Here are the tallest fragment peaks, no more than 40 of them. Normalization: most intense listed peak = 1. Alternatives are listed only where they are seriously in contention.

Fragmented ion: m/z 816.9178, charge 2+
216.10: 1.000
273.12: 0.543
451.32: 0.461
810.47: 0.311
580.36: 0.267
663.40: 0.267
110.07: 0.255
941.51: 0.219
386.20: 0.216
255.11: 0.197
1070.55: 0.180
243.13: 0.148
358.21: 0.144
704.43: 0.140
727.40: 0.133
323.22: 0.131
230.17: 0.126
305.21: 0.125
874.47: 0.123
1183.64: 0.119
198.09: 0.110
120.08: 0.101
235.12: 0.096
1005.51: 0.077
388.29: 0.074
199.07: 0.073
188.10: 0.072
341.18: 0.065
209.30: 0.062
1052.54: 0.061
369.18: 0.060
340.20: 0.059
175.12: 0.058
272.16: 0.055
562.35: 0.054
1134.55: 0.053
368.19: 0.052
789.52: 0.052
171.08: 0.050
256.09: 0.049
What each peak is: 216.10 (b2), 273.12 (b3), 451.32 (y1), 810.47 (y4-CH4SO), 580.36 (y2), 663.40 (y3-CH4SO), 941.51 (y5-CH4SO), 386.20 (b4), 255.11 (b3-H2O), 1070.55 (y6-CH4SO), 243.13 (int IE), 358.21 (a4), 727.40 (y3), 305.21 (cleaved tag), 874.47 (y4), 1183.64 (y7-CH4SO), 198.09 (b2-H2O), 120.08 (immonium F), 1005.51 (y5), 199.07 (b2-NH3), 188.10 (a2), 369.18 (b4-NH3), 272.16 (int TGI), 562.35 (y2-H2O), 1134.55 (y6), 368.19 (b4-H2O), 256.09 (b3-NH3)
First choice: NTGIIEMFM[Oxidation]EK[TMTpro]
Est. probability: 99%
PTMs: oxidation on M9 and a TMTpro tag on K11
Calculated mass: 1631.8224 Da
Mass error: -0.8 ppm
Share of listed intensity explained: 81%
Bond coverage: 9 of 10
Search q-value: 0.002

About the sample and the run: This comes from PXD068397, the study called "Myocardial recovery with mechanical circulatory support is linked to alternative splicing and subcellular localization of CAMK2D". The sample analysed here came from Homo sapiens. Proteolysis was carried out with trypsin. The instrument used was Q Exactive HF-X. Processing: isotope clusters collapsed and converted to charge 1; other peaks left as measured.